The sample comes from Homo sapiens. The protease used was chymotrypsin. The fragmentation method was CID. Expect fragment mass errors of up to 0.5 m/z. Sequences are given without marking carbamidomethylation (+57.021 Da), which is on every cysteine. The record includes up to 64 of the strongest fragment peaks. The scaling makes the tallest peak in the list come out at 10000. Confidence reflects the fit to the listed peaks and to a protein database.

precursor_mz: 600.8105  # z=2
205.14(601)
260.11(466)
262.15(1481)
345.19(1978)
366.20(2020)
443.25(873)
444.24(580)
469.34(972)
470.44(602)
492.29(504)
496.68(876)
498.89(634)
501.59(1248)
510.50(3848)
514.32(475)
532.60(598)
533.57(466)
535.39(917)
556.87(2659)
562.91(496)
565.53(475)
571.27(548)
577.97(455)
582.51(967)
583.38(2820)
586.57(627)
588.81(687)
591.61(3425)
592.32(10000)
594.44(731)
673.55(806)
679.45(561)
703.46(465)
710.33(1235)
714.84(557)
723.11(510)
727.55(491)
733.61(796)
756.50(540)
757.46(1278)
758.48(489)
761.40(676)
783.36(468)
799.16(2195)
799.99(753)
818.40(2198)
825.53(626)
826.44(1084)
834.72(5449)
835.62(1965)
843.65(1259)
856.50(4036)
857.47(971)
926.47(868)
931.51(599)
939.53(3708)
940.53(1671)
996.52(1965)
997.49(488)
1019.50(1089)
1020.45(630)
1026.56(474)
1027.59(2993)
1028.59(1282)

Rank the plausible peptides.
IRAQNDQLGW [near certain, 99%]

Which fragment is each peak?
y1 205.14; y2 262.15; b4 469.34; y9-H2O++ 535.39; b5 583.38; precursor-H2O++ 591.61; b7 826.44; y8 931.51; b8 939.53; b8 isotope 940.53; b9 996.52; b9 isotope 997.49